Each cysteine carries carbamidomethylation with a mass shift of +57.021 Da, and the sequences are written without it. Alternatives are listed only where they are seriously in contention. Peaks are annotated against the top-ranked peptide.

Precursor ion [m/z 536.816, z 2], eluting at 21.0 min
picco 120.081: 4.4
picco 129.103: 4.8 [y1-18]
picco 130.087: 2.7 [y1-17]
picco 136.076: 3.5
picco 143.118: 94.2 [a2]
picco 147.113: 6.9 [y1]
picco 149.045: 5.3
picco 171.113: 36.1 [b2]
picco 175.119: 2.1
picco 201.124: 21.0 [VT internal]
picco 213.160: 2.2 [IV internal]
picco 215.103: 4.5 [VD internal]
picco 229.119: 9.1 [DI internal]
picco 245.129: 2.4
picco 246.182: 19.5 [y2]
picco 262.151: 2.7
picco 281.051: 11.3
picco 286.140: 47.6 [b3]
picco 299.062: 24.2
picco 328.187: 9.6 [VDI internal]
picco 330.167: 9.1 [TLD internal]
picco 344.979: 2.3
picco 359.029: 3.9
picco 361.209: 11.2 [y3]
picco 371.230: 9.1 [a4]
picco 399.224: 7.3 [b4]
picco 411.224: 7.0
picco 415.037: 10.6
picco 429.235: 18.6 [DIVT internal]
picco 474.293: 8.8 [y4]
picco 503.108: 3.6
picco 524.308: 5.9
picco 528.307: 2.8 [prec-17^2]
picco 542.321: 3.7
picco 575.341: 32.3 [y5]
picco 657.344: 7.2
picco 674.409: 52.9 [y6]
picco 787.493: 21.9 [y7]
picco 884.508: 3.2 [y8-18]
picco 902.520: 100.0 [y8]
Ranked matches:
1. AVDIVTLDVK, 99%
Modifications: none | Elemental formula: C48H85N11O16 | Explained intensity: 84% | Bond coverage: 8 of 9 | Protein's organism: Vibrio cholerae | Observed mass: 1071.617 Da

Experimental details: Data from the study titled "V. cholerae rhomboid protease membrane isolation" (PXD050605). The sample comes from Vibrio cholerae O1 biovar El Tor str. N16961. Proteins were cut into peptides with trypsin. The mass spectrometer was Orbitrap Fusion Lumos.